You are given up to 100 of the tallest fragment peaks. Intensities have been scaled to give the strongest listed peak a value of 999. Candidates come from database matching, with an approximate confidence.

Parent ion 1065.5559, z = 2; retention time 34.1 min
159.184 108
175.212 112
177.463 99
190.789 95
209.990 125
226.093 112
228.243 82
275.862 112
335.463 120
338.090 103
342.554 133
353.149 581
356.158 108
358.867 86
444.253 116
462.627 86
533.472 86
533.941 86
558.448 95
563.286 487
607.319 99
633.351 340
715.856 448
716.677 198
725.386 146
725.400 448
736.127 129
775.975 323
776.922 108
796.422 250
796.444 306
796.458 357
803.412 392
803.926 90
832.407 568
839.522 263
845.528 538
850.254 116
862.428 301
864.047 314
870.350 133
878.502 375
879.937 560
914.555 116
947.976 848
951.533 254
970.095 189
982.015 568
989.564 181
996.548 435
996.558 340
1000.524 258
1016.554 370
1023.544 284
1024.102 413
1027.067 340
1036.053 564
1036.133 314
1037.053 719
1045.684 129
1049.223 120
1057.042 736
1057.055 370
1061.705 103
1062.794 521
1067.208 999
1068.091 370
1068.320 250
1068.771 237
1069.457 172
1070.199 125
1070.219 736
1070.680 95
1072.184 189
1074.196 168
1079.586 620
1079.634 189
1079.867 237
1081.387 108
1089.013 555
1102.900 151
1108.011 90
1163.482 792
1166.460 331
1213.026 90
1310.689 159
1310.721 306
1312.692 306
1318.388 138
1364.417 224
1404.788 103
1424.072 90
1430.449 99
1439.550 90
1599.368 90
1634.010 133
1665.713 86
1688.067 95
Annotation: 725.400 -> y7, 796.422 -> y8 +A, 996.548 -> y10 +SL, 1310.689 -> y12 +WQ, 353.149 -> b4, 563.286 -> b6 +PL, 1057.042 -> precursor-NH3 2+
Putative peptide: [-17.0265]-QGSPPLKEWQSLAGPHSSKL
Assignment confidence: fairly confident, 90%
Also possible: nothing close
Calculated monoisotopic mass: 2129.0906 Da; Share of listed intensity explained: 12%; Bond coverage: 6 of 19; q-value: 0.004; Protein's organism: Mus musculus

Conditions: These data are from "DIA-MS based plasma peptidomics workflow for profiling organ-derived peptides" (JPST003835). Sample source (organism): Mus musculus. Conditions of this sample: material: liver; extract: endogenous peptide extract. Protease treatment was omitted before the peptides were measured. The measurements were made on timsTOF HT.